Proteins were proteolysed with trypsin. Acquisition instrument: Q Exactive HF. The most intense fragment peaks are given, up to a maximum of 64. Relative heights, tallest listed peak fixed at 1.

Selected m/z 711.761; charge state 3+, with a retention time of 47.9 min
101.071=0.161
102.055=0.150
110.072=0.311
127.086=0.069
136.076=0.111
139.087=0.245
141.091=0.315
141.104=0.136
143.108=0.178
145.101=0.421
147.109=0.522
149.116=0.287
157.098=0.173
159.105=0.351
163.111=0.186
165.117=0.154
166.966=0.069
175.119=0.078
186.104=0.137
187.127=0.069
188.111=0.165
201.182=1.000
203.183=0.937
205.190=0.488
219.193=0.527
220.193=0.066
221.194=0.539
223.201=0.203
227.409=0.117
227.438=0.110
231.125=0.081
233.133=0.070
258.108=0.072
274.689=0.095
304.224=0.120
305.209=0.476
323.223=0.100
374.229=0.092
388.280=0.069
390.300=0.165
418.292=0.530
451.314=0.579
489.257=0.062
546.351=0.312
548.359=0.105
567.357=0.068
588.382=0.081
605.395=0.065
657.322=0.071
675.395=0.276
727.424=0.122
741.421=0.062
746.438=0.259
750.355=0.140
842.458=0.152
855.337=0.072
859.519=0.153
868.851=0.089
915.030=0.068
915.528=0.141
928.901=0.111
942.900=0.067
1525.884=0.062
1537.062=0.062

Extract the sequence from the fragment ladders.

Converting the precursor at m/z 711.761 (3+) to neutral mass gives 2132.261 Da.

Beginning at water plus a proton (19.018), read the y ions from the C-terminus:
y1 451.314: +432.296 = K(+304.21)
y3 727.424: +276.110 = tentatively E + F, order unknown
y4 842.458: +115.034 = D
From the final y ion to the whole peptide (MH+): 1290.81 = a gap, not read here

For the b series, read from the N-terminus and start from a proton (1.007):
b1 418.292: +417.285 = L/I with the terminal +304.21
b2 546.351: +128.059 = Q
b3 675.395: +129.044 = E
b4 746.438: +71.043 = A
b5 859.519: +113.081 = L/I

b 859.519 plus y 842.458 differs from the neutral mass plus two protons by 432.30 = K(+304.21)

Together the steps give [iTRAQ8plex]-LQEALK[iTRAQ8plex]D[276.110 Da]K[iTRAQ8plex], with each open stretch written as its mass. Read L as L or I.

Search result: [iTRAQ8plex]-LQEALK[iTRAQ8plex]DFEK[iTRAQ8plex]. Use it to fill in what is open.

- FE: calculated 276.111, observed 276.110
Total: 2132.261 Da calculated, 2132.261 Da from the precursor.

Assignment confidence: secure, 99%
Interpreted peaks: [(451.314, "y1"), (418.292, "b1"), (305.209, "whole tag"), (546.351, "b2"), (675.395, "b3"), (746.438, "b4"), (390.300, "a1"), (101.071, "imm(Q)"), (859.519, "b5"), (842.458, "y4"), (102.055, "imm(E)"), (727.424, "y3")]